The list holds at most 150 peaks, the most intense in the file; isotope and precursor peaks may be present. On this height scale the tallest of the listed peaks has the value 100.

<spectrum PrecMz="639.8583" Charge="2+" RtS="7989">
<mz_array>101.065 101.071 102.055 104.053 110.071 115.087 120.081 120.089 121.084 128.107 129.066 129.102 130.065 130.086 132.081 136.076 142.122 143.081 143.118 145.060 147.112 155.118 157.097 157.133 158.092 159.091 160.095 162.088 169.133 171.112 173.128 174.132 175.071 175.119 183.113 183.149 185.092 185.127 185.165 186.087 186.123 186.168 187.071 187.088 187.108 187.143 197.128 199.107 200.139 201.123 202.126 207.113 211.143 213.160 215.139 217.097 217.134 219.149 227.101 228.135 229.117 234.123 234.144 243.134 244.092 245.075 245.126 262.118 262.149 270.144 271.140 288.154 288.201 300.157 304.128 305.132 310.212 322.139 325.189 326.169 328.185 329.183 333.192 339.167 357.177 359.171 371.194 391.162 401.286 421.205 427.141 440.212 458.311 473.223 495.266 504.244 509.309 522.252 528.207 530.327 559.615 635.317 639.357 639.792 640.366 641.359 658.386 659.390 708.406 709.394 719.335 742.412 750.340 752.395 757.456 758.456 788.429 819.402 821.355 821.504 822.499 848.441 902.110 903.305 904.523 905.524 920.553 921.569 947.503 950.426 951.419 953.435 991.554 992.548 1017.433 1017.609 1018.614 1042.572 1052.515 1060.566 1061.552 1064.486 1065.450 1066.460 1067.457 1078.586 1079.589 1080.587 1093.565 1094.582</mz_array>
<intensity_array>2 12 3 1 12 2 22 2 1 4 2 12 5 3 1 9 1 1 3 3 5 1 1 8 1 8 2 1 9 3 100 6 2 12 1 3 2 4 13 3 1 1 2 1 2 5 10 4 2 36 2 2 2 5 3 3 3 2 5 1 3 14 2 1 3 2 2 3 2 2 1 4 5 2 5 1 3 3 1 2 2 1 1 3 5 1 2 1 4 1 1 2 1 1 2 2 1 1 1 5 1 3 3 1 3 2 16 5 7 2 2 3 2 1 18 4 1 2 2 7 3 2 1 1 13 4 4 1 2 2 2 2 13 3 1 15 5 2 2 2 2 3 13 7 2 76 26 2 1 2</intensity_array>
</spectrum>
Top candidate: TVSSFVQELLR, firm
Molecular formula: C57H95N15O18 | Theoretical neutral mass: 1277.6980 Da | Bond coverage: 9 of 10 | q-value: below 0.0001 | Precursor neutral mass: 1277.702 Da | Order taken from the database: T1-V2
Marked peaks:
175.119: y1 +R
288.201: y2 +L
401.286: y3 +L
530.327: y4 +E
658.386: y5 +Q
757.456: y6 +V
904.523: y7 +F
991.554: y8 +S
1078.586: y9 +S
201.123: b2 +TV
288.154: b3 +S
522.252: b5 +SF
158.092: y1-NH3
1061.552: y9-NH3
183.113: b2-H2O
270.144: b3-H2O
357.177: b4-H2O
504.244: b5-H2O
173.128: a2
175.071: int. SS
187.108: int. VS
200.139: int. VQ-CO
215.139: int. EL-CO
228.135: int. VQ
243.134: int. EL
304.128: int. SSF-H2O
322.139: int. SSF
371.194: int. QEL
421.205: int. VSSF
101.071: Q immonium
102.055: E immonium
120.081: F immonium
121.084: F immonium M+1
174.132: a2 M+1
202.126: b2 M+1
305.132: int. SSF-H2O M+1
659.390: y5 M+1
758.456: y6 M+1
905.524: y7 M+1
1079.589: y9 M+1
1080.587: y9 M+2

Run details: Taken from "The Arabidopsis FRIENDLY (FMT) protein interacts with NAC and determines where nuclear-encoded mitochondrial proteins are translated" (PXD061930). Sample origin: Arabidopsis thaliana. Recorded for this sample: material: seedlings; time: 8 days growth, 6 h biotin labelling; medium: liquid medium; extract: streptavidin-purified biotinylated proteins, on-bead trypsin digest. Proteolysis was carried out with trypsin. Acquisition was done on Q Exactive Plus.